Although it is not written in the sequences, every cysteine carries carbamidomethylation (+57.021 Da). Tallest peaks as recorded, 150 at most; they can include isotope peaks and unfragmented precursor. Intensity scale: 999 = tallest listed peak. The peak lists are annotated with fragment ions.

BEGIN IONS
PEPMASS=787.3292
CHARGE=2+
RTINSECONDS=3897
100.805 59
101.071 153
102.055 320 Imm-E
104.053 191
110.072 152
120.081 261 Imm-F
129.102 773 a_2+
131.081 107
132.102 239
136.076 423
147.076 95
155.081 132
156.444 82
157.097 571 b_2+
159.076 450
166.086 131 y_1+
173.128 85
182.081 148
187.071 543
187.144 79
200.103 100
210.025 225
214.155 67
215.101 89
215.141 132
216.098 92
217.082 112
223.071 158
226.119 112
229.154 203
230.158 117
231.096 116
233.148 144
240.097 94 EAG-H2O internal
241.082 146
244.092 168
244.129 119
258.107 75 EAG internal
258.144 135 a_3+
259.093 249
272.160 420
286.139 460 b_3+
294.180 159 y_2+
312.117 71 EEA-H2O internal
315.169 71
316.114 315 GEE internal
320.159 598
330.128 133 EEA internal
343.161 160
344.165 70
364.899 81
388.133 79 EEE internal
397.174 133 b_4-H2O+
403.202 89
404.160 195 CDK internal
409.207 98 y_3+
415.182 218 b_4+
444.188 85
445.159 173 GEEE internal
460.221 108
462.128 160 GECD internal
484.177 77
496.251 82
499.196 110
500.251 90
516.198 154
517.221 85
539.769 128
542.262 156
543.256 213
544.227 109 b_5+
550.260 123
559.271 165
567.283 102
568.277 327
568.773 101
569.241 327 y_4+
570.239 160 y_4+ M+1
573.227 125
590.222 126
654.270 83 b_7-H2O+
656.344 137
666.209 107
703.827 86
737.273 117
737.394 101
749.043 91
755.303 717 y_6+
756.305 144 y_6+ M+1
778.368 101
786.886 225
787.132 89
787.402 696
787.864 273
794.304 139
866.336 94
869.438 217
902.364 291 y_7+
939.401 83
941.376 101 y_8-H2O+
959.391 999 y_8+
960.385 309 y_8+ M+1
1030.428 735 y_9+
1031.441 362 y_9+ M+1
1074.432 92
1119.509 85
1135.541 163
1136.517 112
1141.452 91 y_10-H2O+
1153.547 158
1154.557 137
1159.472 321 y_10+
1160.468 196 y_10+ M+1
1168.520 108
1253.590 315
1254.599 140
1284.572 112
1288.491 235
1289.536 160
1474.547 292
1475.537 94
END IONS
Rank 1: VGEEEAGFGECDKF
Reliability: secure, 99%
Modifications: only the fixed ones
Chemical formula: C67H96N16O26S
Calculated monoisotopic mass: 1572.6402 Da
Precursor error: +2.3 ppm
Share of listed intensity explained: 41%
Bond coverage: 11 of 13
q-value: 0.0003
Source protein: Endonuclease domain-containing 1 protein (ENDOD1, O94919)
Observed mass: 1572.644 Da
Residues whose order the peaks leave open: V1-G2, G9-E10

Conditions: The sample material stems from Homo sapiens. Experimental condition: material: prefrontal cortex, sarkosyl-insoluble filament extract; clinical group: FTLD-TDP type C; extract: sarkosyl-insoluble, chymotrypsin digest; fraction: 1. The protease used was chymotrypsin. The spectra come from Q Exactive Plus, and fragmentation was by HCD.